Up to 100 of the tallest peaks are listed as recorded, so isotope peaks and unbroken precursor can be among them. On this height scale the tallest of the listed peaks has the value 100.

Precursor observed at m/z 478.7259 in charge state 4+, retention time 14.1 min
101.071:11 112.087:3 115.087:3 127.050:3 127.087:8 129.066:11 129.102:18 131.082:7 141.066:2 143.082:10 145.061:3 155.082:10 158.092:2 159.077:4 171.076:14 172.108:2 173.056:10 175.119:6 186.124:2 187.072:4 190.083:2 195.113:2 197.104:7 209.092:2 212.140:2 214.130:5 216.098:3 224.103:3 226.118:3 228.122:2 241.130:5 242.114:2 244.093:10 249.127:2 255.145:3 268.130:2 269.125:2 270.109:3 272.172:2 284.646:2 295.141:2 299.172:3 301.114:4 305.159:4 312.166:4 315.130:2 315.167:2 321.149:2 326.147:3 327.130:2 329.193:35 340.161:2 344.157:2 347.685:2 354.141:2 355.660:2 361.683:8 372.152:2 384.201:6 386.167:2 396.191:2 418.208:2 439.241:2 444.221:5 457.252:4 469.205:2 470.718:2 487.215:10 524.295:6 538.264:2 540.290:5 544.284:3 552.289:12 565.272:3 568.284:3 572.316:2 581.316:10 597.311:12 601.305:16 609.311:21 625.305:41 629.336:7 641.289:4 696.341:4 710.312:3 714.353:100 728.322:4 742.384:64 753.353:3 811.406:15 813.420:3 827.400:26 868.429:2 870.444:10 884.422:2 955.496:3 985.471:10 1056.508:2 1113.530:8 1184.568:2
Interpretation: GDKGEPGSAGADGAP(+15.99)GKDGPR
Est. probability: 0.90
Other candidates: none
Modified residues: oxidation on P15 | Intensity explained: 35% | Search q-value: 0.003 | Taxon: Equus caballus | Order not shown by the fragments: G1-D2, K3-E5, P6-G7
Ion assignments:
742.384 → y7
329.193 → y3
171.076 → b4-NH3 2+
487.215 → b5
870.444 → y9
244.093 → GAD internal
985.471 → y10
173.056 → b2
1113.530 → y12
629.336 → y6
175.119 → y1
444.221 → y4
641.289 → b7
301.114 → GADG internal
312.166 → y3-NH3
728.322 → b8
270.109 → DGP internal
112.087 → imm R-NH3
255.145 → y2-NH3
145.061 → a2
299.172 → P(+15.99)GK internal
216.098 → GSA internal
813.420 → y8
224.103 → PGS-H2O internal
710.312 → b8-H2O
242.114 → PGS internal
340.161 → b4-H2O
1056.508 → y11
572.316 → y5
272.172 → y2
315.167 → KGE internal
158.092 → y1-NH3
1184.568 → y13
315.130 → AGAD internal
469.205 → b5-H2O
321.149 → b7 2+
355.660 → b8-H2O 2+

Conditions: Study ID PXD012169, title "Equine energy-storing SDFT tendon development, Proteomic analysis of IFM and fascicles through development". Sample: Equus caballus. Sample conditions: material: superficial digital flexor tendon fascicles; time: 1-2 years. The proteins were cleaved with trypsin. What were the spectra measured on? Q Exactive.